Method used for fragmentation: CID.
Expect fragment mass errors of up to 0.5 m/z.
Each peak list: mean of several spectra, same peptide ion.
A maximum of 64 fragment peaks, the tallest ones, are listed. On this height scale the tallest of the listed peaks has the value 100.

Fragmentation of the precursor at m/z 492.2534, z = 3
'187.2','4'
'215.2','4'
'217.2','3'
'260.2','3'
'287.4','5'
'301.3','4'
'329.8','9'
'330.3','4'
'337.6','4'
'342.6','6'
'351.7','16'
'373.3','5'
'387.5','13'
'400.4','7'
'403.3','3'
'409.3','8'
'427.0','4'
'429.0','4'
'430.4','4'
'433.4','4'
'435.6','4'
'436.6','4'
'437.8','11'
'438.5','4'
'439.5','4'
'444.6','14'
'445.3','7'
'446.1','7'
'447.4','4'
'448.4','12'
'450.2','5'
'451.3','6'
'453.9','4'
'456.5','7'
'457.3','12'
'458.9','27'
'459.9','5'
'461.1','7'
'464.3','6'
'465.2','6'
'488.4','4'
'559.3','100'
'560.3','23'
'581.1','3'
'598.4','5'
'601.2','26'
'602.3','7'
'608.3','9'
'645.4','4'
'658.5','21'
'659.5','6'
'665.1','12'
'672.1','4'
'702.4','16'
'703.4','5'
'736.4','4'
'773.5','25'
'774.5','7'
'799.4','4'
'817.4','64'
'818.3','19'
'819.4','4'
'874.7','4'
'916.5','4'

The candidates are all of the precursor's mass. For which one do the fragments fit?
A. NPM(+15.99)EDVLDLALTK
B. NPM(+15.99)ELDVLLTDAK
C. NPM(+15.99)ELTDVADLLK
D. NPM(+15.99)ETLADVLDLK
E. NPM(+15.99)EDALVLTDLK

Best fit: C

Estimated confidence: 99%
Identified fragments: y2 (260.2) | y6++ (329.8) | b6++ (351.7) | y3 (373.3) | y7++ (387.5) | y8++ (437.8) | b8++ (458.9) | y4 (488.4) | y5 (559.3) | y5 M+1 (560.3) | b5 (601.2) | b5 M+1 (602.3) | b11++ (608.3) | y6 (658.5) | y6 M+1 (659.5) | b12++ (665.1) | b6 (702.4) | b6 M+1 (703.4) | y7 (773.5) | y7 M+1 (774.5) | b7-H2O (799.4) | b7 (817.4) | b7 M+1 (818.3) | b8 (916.5)